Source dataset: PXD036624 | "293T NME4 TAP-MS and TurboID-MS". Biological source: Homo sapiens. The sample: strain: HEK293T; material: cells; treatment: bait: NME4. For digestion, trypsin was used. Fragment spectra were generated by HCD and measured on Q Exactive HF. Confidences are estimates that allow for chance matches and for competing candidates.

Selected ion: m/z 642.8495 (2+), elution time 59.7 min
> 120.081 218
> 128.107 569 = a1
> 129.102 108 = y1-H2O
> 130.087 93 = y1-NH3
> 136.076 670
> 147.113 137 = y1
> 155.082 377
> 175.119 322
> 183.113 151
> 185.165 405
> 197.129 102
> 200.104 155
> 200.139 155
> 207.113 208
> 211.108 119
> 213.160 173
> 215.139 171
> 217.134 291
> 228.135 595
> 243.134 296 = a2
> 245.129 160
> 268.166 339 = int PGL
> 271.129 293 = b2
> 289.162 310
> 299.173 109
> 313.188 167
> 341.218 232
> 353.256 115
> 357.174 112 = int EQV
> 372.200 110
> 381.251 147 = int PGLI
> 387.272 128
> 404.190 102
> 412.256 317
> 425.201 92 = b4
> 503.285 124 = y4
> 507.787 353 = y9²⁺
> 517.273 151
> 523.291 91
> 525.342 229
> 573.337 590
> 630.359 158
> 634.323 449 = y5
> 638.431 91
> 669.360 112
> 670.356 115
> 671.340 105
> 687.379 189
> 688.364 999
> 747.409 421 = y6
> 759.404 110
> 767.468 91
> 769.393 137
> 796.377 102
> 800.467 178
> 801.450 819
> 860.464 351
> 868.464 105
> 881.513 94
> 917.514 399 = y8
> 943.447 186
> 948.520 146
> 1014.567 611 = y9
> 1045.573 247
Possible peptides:
#1 [Acetyl]-LDPGLIMEQVK, 85%
#2 other, 15%
Modifications: acetylation on the N-terminus
Monoisotopic mass: 1283.6795 Da
Mass error: +3.8 ppm
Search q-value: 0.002
Protein: Mitochondrial import inner membrane translocase subunit Tim13 (TIMM13, Q9Y5L4)
Protein's organism: Homo sapiens